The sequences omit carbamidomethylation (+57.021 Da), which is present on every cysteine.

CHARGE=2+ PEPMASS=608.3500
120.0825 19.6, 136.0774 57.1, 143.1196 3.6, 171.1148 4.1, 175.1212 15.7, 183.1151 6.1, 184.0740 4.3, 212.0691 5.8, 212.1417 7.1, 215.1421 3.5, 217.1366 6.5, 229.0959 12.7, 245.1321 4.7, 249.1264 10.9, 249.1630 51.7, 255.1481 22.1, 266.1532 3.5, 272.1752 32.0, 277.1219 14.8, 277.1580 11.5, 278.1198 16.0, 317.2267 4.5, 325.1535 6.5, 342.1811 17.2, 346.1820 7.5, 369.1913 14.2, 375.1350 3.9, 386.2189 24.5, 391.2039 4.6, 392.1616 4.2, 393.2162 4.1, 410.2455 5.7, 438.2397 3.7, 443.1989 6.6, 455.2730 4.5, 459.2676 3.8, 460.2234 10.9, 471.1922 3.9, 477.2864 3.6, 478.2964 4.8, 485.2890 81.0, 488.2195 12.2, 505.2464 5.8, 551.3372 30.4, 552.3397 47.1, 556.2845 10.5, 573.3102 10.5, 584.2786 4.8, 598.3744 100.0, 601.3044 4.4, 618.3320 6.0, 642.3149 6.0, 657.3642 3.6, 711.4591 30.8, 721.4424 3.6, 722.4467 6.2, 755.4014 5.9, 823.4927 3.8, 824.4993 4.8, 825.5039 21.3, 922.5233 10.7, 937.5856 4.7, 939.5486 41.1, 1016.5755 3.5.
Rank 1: LYNNLIVNPR [confident]
Modified residues: none; Molecular formula: C55H90N16O15; Precursor mass error: +6.8 ppm; Matched intensity: 64%; From protein: Arginase-2, mitochondrial (ARG2, P78540); Species: Homo sapiens; Neutral mass: 1214.685 Da
Peak labels: {"imm(Y)": 136.0774, "y1": 175.1212, "NN internal": 229.0959, "a2": 249.1630, "y2-17": 255.1481, "y2": 272.1752, "b2": 277.1580, "NNL internal": 342.1811, "y3-17": 369.1913, "y3": 386.2189, "b3": 391.2039, "YNN internal": 392.1616, "y4": 485.2890, "b4-17": 488.2195, "b4": 505.2464, "y5": 598.3744, "b5-17": 601.3044, "b5": 618.3320, "y6": 711.4591, "y7": 825.5039, "y8-17": 922.5233, "y8": 939.5486}

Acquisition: The sample was sourced from Homo sapiens. Frag. method: HCD.